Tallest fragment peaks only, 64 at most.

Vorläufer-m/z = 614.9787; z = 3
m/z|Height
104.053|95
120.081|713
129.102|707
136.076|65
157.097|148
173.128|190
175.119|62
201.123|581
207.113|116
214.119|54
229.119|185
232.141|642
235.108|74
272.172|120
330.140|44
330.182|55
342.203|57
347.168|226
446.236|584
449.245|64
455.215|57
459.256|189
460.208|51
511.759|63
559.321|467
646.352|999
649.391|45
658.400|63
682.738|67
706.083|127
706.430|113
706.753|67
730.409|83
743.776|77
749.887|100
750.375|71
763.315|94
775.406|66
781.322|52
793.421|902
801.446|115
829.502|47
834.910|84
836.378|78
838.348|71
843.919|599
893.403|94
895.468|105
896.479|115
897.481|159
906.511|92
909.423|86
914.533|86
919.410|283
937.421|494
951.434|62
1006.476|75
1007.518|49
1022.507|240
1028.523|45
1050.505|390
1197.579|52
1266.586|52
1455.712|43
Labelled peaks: imm M 104.053, imm F 120.081, a2 129.102, imm Y 136.076, b2 157.097, internal SL-CO 173.128, y1 175.119, internal SL 201.123, internal FS-CO 207.113, b3 214.119, y2 232.141, internal FS 235.108, y3-NH3 330.140, y3 347.168, y4 446.236, b9-H2O²⁺ 460.208, y5 559.321, y6 646.352, y13²⁺ 749.887, y7-H2O 775.406, y7 793.421, b16²⁺ 834.910, b8 836.378, y15²⁺ 843.919, y8 906.511, a9 909.423, b9-H2O 919.410, b9 937.421, a10 1022.507, b10 1050.505, b11 1197.579, b12-H2O 1266.586
Rank 1: GVGMGRDYTIFSLVDGR, secure
Modifications: none
Formula: C80H127N23O25S
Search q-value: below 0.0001
Protein: Large ribosomal subunit protein bL27 (rpmA, B2UNV3)
Protein positions: 50-66
Taxon: Akkermansia muciniphila
Observed mass: 1841.914 Da
Residues whose order the peaks leave open: G1-V2, G5-Y8

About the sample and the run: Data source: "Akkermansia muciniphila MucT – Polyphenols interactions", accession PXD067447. Species of origin: Akkermansia muciniphila ATCC BAA-835. Recorded for this sample: strain: MucT (ATCC BAA-835); material: cells; medium: basal medium; treatment: vehicle control; time: 21 h. Protein digestion was performed with trypsin. How were the spectra acquired? On Orbitrap Exploris 480, using HCD.